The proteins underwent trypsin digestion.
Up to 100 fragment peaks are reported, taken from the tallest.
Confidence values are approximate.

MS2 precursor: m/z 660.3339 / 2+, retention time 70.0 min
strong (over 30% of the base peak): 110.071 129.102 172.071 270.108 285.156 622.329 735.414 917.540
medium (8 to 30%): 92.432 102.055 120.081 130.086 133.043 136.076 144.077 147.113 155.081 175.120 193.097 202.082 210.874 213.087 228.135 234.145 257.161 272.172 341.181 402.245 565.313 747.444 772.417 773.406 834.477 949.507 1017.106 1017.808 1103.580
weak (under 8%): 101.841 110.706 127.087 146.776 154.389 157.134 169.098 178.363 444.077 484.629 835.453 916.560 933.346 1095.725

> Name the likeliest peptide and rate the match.
TDGPDVLGYNLR
Assignment confidence: 0.99

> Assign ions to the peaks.
175.120 [y1]; 402.245 [y3]; 565.313 [y4]; 622.329 [y5]; 735.414 [y6]; 834.477 [y7]; 949.507 [y8]; 1103.580 [y10]; 270.108 [int. DGP]; 136.076 [imm Y]

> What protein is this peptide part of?
Oligopeptide ABC transporter periplasmic oligopeptide-binding protein (OppA) (BCM300_01194, A0A238GWK2, Helicobacter pylori), residues 389 to 400 (shared; other genes: 10).

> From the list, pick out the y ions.
y1, y3, y4, y5, y6, y7, y8 and y10.

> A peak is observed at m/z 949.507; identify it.
m/z 949.507 is assigned as y8, that is, the last 8 residues (DVLGYNLR), charge 1+.

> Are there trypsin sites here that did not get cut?
Count: 0.